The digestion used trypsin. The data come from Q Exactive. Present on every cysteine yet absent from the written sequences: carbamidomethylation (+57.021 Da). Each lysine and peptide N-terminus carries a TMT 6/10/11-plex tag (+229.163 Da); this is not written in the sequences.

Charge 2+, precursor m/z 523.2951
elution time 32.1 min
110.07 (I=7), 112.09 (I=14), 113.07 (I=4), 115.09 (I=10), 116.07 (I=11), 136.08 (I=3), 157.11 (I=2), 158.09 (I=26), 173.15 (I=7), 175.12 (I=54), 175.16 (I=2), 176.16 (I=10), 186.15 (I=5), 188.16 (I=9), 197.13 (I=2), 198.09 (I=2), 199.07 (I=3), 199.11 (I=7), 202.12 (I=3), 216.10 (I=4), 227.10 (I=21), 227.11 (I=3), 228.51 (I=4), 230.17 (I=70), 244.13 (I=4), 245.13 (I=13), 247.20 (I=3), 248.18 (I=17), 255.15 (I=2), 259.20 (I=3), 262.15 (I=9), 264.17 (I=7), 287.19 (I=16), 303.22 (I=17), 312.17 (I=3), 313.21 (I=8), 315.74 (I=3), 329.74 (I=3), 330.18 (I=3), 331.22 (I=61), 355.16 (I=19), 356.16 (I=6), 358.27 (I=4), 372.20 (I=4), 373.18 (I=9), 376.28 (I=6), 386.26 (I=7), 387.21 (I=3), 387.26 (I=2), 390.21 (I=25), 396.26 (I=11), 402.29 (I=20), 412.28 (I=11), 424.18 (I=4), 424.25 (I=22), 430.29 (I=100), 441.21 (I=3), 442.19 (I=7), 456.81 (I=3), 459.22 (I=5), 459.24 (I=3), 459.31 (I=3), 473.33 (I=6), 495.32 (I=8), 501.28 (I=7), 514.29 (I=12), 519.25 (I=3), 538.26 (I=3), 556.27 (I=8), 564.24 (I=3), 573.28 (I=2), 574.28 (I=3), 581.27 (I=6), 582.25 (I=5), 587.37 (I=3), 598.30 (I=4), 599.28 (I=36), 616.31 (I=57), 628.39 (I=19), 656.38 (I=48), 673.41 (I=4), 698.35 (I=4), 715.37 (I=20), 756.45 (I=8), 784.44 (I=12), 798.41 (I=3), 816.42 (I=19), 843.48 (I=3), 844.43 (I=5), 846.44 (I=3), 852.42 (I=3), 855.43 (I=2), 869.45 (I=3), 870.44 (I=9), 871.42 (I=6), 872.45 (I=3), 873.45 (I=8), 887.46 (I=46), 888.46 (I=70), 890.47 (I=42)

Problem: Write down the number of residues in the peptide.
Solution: 7 residues.

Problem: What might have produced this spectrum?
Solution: TVPEQSR, probability 99%

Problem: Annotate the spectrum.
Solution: 430.29 b(2), 230.17 cleaved tag, 331.22 b(1), 616.31 y(5), 175.12 y(1), 656.38 b(4), 599.28 y(5)-NH3, 158.09 y(1)-NH3, 390.21 y(3), 227.10 int PE, 402.29 a(2), 715.37 y(6), 628.39 a(4), 355.16 int PEQ, 303.22 a(1), 112.09 immonium R-NH3, 245.13 y(2)-NH3, 514.29 precursor-H2O++, 784.44 b(5), 412.28 b(2)-H2O, 373.18 y(3)-NH3, 262.15 y(2), 756.45 a(5), 199.11 int PE-CO, 442.19 int PEQS, 598.30 y(5)-H2O, 698.35 y(6)-NH3, 216.10 int QS, 372.20 y(3)-H2O, 519.25 y(4), 198.09 int QS-H2O, 157.11 y(1)-H2O, 197.13 int VP

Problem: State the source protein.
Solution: Small glutamine-rich tetratricopeptide repeat-containing protein 2 (SGT2, Q12118), residues 228 to 234.

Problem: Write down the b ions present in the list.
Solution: b1, b2, b4 and b5.

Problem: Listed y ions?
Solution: y1, y2, y3, y4, y5 and y6.